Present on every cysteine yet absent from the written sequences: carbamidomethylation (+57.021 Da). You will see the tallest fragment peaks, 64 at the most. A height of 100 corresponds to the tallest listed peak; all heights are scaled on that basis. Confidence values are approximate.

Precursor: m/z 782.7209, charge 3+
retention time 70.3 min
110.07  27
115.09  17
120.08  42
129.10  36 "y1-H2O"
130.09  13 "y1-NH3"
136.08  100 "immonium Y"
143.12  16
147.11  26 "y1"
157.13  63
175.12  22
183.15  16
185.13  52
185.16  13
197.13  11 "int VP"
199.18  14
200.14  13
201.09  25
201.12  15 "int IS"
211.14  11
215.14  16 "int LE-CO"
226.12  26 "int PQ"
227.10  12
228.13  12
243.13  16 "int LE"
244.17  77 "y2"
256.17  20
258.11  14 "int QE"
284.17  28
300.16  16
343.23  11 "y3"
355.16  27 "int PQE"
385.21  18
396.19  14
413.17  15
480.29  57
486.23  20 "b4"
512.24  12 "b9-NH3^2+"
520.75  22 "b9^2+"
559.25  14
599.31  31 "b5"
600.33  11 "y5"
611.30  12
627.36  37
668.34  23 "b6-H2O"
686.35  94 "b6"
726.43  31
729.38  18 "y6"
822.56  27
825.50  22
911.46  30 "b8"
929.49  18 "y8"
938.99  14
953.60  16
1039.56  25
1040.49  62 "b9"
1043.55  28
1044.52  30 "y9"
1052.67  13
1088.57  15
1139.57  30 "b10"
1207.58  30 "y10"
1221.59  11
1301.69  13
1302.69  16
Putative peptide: DRVDISPQEVYDSLEQEVPK (prob. 99%)
Modified residues: none
Chemical formula: C101H160N26O38
Calculated monoisotopic mass: 2345.1387 Da
Mass error: +0.9 ppm
Intensity explained: 50%
Residues whose order the peaks leave open: D1-D4, P7-Q8, S13-L14, Q16-E17

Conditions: Digestion was done with trypsin. Mass spectrometer: Orbitrap Exploris 480. Fragmentation method: HCD.